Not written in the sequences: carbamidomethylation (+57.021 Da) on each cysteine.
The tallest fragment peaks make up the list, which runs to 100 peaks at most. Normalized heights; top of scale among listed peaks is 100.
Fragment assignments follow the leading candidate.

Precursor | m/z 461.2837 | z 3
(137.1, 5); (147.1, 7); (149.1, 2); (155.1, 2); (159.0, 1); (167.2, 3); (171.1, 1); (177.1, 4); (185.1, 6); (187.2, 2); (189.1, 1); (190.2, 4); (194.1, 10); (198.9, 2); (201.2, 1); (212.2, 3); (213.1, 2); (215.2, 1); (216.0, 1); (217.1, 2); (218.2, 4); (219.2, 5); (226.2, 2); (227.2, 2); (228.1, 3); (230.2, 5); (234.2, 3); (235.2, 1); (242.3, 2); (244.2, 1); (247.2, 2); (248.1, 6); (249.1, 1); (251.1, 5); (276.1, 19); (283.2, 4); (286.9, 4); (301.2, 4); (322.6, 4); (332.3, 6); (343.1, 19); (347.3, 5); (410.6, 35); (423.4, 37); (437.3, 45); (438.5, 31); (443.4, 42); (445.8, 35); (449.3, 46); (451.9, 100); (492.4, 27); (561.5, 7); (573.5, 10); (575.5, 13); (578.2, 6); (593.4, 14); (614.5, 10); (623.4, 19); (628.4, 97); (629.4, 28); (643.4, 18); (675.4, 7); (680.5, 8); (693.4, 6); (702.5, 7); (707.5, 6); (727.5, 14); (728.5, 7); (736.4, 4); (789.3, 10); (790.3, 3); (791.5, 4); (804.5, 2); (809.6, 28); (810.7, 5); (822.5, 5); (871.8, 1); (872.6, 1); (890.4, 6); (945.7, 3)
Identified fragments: 212.2: y2, 283.2: y3, 437.3: y5, 219.2: y5++, 573.5: y6, 702.5: y7, 789.3: y8, 445.8: y9++, 492.4: b4, 593.4: b5, 680.5: b6, 809.6: b7, 945.7: b8, 614.5: b12++, 194.1: y2-H2O, 575.5: b5-H2O, 791.5: b7-H2O, 790.3: y8 iso1, 810.7: b7 iso1
ID: R[Label:13C(6)15N(4)]LLVTSEK[Label:13C(6)15N(2)]PGAGK[Label:13C(6)15N(2)]
Reliability: confident, 99%
PTMs: a heavy SILAC label on R1, a heavy SILAC label on K8 and a heavy SILAC label on K13
Molecular formula: C41[13C]18H106N10[15N]8O18
Bond coverage: 8 of 12
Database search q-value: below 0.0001
Taxon: Staphylococcus aureus
Precursor neutral mass: 1380.829 Da

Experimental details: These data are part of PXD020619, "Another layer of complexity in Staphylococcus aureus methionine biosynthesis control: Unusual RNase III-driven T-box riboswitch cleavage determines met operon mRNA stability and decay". The material is from Staphylococcus aureus subsp. aureus str. Newman. Recorded for this sample: strain: Newman; material: cells; medium: chemically defined medium without methionine; treatment: methionine addition after methionine deprivation; dose: 10 mM methionine. Digestion protease: trypsin. Fragment m/z values are accurate only to about 0.5.